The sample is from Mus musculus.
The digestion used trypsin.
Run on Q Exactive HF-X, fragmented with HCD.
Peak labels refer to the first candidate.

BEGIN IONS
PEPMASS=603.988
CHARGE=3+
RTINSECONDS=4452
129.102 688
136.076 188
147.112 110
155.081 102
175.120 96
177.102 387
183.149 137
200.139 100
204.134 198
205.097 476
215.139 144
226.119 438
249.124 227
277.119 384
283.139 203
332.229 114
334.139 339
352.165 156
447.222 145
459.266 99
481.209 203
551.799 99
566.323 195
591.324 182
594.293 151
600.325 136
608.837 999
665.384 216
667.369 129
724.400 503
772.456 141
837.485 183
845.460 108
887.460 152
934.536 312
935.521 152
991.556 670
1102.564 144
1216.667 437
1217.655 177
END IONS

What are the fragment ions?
{"y1-H2O": 129.102, "y1": 147.112, "int. GP": 155.081, "a2": 177.102, "y2": 204.134, "b2": 205.097, "int. PQ": 226.119, "int. FE-CO": 249.124, "int. FE": 277.119, "int. PQG": 283.139, "y3": 332.229, "int. GFE": 334.139, "b3": 352.165, "int. GFEL": 447.222, "b4": 481.209, "y11-NH3++": 551.799, "y5": 566.323, "b5": 594.293, "y12-NH3++": 600.325, "y12++": 608.837, "y13++": 665.384, "y7": 724.400, "y8": 837.485, "y9": 934.536, "y10": 991.556, "y12": 1216.667}

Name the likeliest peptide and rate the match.
FGFELPQGPLGTSFKGK
Chance of being right: 0.99

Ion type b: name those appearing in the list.
b2, b3, b4 and b5.

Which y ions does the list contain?
y1, y2, y3, y5, y7, y8, y9, y10, y12 and y13.

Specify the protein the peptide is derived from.
Thioredoxin-interacting protein (Txnip, Q8BG60), residues 102 to 118.